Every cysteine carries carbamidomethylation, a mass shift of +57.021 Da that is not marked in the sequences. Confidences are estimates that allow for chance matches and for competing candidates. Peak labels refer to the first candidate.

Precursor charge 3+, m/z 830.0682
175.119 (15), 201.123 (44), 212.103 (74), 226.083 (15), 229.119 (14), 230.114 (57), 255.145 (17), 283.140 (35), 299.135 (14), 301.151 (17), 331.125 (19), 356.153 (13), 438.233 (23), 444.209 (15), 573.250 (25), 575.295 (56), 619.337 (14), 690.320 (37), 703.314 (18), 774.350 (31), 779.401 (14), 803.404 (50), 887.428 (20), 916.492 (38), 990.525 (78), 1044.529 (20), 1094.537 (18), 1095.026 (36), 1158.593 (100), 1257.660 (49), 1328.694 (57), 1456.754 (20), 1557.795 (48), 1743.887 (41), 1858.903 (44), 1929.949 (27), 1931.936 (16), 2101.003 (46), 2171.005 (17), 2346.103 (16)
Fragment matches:
m/z 438.23: y3 +YQK
m/z 575.30: y4 +H
m/z 690.32: y5 +D
m/z 803.40: y6 +L
m/z 916.49: y7 +L
m/z 1158.59: y9 +NQ
m/z 1257.66: y10 +V
m/z 1328.69: y11 +A
m/z 1456.75: y12 +Q
m/z 1557.80: y13 +T
m/z 779.40: y13^2
m/z 1743.89: y14 +W
m/z 1858.90: y15 +D
m/z 1929.95: y16 +A
m/z 2101.00: y18 +GN
m/z 1094.54: y19^2 +S
m/z 2346.10: y21 +SA
m/z 230.11: b3 +AAS
m/z 301.15: b4 +A
m/z 2171.01: y19-NH3
m/z 212.10: b3-H2O
m/z 283.14: b4-H2O
m/z 201.12: LD-CO internal
m/z 229.12: LD internal
Top hit: AASASGNADWTQAVNQLLDHYQK
Confidence: 0.99
Mods: none
Molecular formula: C107H162N32O37
Monoisotopic mass: 2487.1779 Da
Bond coverage: 17 of 22
Protein's organism: Verticillium dahliae
Neutral mass: 2487.183 Da

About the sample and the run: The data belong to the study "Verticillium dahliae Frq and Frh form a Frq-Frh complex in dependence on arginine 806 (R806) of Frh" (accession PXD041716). Sample from Verticillium dahliae JR2. Conditions of this sample: strain: JR2; material: mycelium; medium: simulated xylem medium; time: 2 days; extract: GFP pull-down eluate. Digestion protease: trypsin. Acquisition was done on Q Exactive HF. Charge deconvolution was applied to those fragments whose charge was readable.